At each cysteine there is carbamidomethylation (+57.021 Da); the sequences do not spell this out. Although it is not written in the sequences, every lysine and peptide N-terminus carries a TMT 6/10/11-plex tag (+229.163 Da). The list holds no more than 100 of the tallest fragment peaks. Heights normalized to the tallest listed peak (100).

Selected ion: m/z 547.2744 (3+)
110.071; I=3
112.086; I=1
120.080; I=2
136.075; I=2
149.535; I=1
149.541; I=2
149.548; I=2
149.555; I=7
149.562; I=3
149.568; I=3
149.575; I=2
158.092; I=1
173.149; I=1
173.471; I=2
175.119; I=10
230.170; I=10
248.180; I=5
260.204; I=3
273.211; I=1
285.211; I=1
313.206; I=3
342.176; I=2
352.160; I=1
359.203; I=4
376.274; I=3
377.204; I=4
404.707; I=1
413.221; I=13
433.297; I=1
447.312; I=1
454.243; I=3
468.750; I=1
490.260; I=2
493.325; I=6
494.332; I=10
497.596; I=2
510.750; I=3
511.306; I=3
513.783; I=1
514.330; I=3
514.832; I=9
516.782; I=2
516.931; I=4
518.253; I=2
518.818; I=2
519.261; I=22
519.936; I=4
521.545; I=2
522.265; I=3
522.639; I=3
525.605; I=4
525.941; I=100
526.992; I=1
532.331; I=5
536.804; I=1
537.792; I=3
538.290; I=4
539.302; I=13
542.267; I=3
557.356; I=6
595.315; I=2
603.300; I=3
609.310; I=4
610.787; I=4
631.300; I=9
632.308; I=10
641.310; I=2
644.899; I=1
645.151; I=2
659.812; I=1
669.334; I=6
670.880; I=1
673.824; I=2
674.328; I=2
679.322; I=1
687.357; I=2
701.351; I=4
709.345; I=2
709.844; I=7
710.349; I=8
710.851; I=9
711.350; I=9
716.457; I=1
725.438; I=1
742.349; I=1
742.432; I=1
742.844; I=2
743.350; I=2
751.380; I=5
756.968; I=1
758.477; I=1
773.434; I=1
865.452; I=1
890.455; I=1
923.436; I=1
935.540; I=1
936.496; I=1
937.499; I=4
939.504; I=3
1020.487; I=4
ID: M(+15.99)PEPDRFYPSR
Estimated confidence: 0.99
Not ruled out: -
Mods: oxidation on M1
Precursor error: -0.8 ppm
Intensity explained: 50%
Backbone bonds with an ion: 7 of 10
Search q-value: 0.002
Protein: Uncharacterized protein (CTHT_0032450, G0S569)
Protein positions: 58-68
Organism: Chaetomium thermophilum
Measured neutral mass: 1638.801 Da
Ion assignments: 175.119: y1 | 359.203: y3 | 522.265: y4 | 669.334: y5 | 413.221: y6 2+ | 519.261: y8 2+ | 632.308: y10 2+ | 377.204: b1 | 603.300: b3 | 641.310: b8 2+ | 158.092: y1-NH3 | 342.176: y3-NH3 | 404.707: y6-NH3 2+ | 923.436: y7-NH3 | 1020.487: y8-NH3 | 510.750: y8-NH3 2+ | 539.302: b3-CH4SO | 751.380: b5-CH4SO | 525.941: parent-CH4SO 3+ | 679.322: int PDRFY | 742.349: int PEPDRF | 112.086: imm R-NH3 | 120.080: imm F | 136.075: imm Y | 230.170: intact tag

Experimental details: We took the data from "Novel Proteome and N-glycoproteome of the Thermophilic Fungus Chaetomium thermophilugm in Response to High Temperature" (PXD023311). Sample: Thermochaetoides thermophila. Sample details: strain: CGMCC 3.17990; material: mycelium; medium: CCM medium; time: 3 days growth; temperature: 30, 50 and 55 °C mixed in one TMT set; fraction: 1. The digest was prepared with trypsin. Spectra were recorded on Q Exactive Plus using HCD fragmentation.